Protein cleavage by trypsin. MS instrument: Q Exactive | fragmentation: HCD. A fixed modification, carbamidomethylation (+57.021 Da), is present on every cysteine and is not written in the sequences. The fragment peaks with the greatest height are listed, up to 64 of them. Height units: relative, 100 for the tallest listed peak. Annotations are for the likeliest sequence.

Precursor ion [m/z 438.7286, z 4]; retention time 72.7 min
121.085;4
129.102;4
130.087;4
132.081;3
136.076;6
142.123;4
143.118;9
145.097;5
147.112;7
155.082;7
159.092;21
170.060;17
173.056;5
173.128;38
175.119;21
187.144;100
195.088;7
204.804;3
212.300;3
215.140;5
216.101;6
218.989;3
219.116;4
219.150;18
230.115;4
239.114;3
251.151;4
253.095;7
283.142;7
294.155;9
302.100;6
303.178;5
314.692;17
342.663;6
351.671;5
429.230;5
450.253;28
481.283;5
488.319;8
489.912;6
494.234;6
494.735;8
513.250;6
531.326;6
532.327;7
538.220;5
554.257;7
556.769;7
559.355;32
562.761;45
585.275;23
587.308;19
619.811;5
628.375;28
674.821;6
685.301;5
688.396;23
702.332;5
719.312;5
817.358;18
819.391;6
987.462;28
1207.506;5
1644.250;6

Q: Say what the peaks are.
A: 175.119 y1, 303.178 y2, 450.253 y3, 587.308 y4, 294.155 y4++, 702.332 y5, 351.671 y5++, 817.358 y6, 987.462 y8, 494.234 y8++, 562.761 y9++, 513.250 y13+++, 215.140 b2, 628.375 b6, 685.301 y5-NH3, 342.663 y5-H2O++, 554.257 y9-NH3++, 674.821 y11-NH3++, 187.144 a2, 195.088 internal HG, 230.115 internal TQ, 251.151 internal LH, 253.095 internal DH

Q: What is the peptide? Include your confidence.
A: TLATQLHGIDDHFQR (very high, 99%)

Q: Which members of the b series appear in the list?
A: b2 and b6.

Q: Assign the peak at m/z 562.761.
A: Assignment for m/z 562.761: y9++, i.e. the last 9 residues (HGIDDHFQR), charge 2+.

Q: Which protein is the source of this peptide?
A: Glypican-1 (Gpc1, Q9QZF2), residues 99 to 113.